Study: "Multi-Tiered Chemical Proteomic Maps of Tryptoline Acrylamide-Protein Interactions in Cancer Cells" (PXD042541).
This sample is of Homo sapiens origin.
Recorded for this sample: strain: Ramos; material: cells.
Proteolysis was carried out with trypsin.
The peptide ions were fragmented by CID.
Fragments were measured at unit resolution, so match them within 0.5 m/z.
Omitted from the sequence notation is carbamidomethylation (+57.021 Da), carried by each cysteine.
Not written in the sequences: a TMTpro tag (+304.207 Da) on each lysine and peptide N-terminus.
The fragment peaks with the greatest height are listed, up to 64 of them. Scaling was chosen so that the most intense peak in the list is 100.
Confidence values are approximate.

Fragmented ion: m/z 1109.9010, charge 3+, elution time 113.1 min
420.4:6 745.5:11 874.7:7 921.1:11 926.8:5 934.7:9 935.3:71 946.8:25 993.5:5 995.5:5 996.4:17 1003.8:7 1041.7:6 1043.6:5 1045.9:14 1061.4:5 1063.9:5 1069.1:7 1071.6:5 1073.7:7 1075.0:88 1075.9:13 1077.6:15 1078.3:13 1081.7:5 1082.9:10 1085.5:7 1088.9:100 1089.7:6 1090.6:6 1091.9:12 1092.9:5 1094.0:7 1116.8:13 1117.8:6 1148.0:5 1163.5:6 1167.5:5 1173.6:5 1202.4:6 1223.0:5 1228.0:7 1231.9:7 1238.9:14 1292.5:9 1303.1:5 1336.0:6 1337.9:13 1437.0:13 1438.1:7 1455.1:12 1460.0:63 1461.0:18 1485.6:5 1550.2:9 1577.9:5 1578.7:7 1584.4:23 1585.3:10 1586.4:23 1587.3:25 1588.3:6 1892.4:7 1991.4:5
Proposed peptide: DNSTCNIEVVKPMDIEESIWSPR 0.99
Modifications: only the fixed ones; Chemical formula: C131[13C]14H233N33[15N]4O47S2; Calculated monoisotopic mass: 3326.6772 Da; Precursor mass error: +1.2 ppm; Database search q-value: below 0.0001; Source protein: DNA replication ATP-dependent helicase/nuclease DNA2 (DNA2, P51530); Protein's organism: Homo sapiens; Precursor neutral mass: 3326.681 Da; Stretches of unproven order: N2-E8, P12-M13, I19-W20, S21-R23
Assigned peaks: [(935.3, "b11++"), (1460.0, "y12+"), (946.8, "y13++"), (1461.0, "y12+ M+1"), (996.4, "y14++"), (1045.9, "y15++"), (1238.9, "b8+"), (1116.8, "y9+"), (1437.0, "b10+"), (1337.9, "b9+"), (1455.1, "y22++"), (1091.9, "b7-H2O+"), (745.5, "y6+"), (1292.5, "b17++"), (1892.4, "y13+"), (1003.8, "y8+"), (1228.0, "b16++"), (1231.9, "y10+"), (1438.1, "b10+ M+1"), (874.7, "y7+"), (420.4, "b1+"), (1163.5, "b15++"), (1117.8, "y9+ M+1"), (1336.0, "b18++"), (1485.6, "b20++"), (1092.9, "b7-H2O+ M+1"), (1991.4, "y14+")]